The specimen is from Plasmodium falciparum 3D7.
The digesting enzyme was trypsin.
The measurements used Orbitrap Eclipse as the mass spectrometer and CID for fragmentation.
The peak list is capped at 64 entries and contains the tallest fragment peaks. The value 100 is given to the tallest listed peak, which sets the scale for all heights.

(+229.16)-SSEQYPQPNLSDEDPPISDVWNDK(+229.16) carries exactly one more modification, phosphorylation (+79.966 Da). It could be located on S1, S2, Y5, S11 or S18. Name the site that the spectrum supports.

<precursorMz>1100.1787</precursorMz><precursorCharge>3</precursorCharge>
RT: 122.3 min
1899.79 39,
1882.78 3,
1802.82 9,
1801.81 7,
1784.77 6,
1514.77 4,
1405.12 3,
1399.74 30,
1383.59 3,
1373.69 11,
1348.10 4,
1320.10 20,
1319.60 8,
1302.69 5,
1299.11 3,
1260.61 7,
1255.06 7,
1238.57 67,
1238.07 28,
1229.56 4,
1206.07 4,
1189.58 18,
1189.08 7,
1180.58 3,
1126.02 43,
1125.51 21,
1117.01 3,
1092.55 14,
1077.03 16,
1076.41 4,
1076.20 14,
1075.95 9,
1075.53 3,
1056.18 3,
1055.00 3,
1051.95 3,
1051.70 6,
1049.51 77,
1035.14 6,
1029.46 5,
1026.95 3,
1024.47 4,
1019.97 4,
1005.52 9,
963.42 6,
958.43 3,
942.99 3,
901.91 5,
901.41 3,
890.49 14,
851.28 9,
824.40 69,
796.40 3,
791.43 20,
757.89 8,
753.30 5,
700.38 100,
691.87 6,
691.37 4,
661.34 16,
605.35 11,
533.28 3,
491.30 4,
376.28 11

Site assignment: S11 ((+229.16)-SSEQYPQPNLS(+79.97)DEDPPISDVWNDK(+229.16)). A fit to b5 at 824.40, b7 at 1049.51 and y19++ at 1238.07 is obtained with S11 and not with Y5. y10++ at 700.38, y10 at 1399.74 and b14 at 1899.79 can be matched with the modification on S11, but not with it on S18. What is seen for b5 at 824.40, b7 at 1049.51 and y19++ at 1238.07 fits S11 and does not fit S2.

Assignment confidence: 99%
Fragment matches: 376.28 = y1 | 491.30 = y2 | 605.35 = y3 | 791.43 = y4 | 890.49 = y5 | 1005.52 = y6 | 1092.55 = y7 | 1302.69 = y9 | 1399.74 = y10 | 700.38 = y10++ | 1514.77 = y11 | 757.89 = y11++ | 963.42 = y14++ | 1019.97 = y15++ | 1125.51 = y17++ | 1238.07 = y19++ | 1319.60 = y20++ | 533.28 = b3 | 661.34 = b4 | 824.40 = b5 | 1049.51 = b7 | 1260.61 = b9 | 1373.69 = b10 | 1784.77 = b13 | 1899.79 = b14 | 1075.53 = y7-NH3 | 691.37 = y10-H2O++ | 691.87 = y10-NH3++ | 1117.01 = y17-NH3++ | 1189.08 = y19-H3PO4++ | 1229.56 = y19-NH3++ | 1801.81 = b14-H3PO4 | 796.40 = a5 | 1126.02 = y17++ M+1 | 1189.58 = y19-H3PO4++ M+1 | 1238.57 = y19++ M+1 | 1320.10 = y20++ M+1 | 1802.82 = b14-H3PO4 M+1